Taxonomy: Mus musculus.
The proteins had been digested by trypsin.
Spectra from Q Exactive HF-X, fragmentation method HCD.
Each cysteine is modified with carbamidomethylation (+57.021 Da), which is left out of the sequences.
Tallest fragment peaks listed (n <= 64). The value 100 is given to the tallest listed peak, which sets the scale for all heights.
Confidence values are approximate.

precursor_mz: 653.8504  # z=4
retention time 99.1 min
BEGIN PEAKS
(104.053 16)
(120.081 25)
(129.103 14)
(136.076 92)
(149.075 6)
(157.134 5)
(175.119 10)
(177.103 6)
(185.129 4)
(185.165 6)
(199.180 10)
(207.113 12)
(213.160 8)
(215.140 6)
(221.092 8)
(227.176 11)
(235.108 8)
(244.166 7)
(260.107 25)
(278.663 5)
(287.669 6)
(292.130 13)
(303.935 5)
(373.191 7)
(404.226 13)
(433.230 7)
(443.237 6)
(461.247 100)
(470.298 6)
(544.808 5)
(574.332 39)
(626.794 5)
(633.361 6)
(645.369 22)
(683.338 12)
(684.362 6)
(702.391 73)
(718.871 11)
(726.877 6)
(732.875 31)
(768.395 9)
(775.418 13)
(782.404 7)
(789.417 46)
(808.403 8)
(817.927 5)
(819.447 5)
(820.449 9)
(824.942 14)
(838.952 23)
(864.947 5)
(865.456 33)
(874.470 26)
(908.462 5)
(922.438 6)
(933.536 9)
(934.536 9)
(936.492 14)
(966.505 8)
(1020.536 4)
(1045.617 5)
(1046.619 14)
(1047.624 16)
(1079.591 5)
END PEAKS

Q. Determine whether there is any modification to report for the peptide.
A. None to report.

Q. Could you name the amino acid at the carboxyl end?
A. Arginine (R).

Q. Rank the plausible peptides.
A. KLLDYCESKDIVLVAYGALGTQR
ID confidence: 99%

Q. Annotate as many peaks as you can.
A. y1 at 175.12; y3 at 404.23; y4 at 461.25; y5 at 574.33; y5++ at 287.67; y6 at 645.37; y7 at 702.39; y8 at 865.46; y8++ at 433.23; y9 at 936.49; b4 at 470.30; b5 at 633.36; b7 at 922.44; b10++ at 626.79; b11++ at 683.34; b12++ at 732.88; b13++ at 789.42; b14++ at 838.95; b15++ at 874.47; y4-H2O at 443.24; y5-H2O++ at 278.66; AL-CO internal at 157.13; AL internal at 185.13; IV-CO internal at 185.17; LL-CO internal at 199.18; AY-CO internal at 207.11; IV internal at 213.16; YG internal at 221.09; LL internal at 227.18; AY internal at 235.11; AYG internal at 292.13; Y immonium at 136.08

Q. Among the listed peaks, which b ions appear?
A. b4, b5, b7, b10, b11, b12, b13, b14 and b15.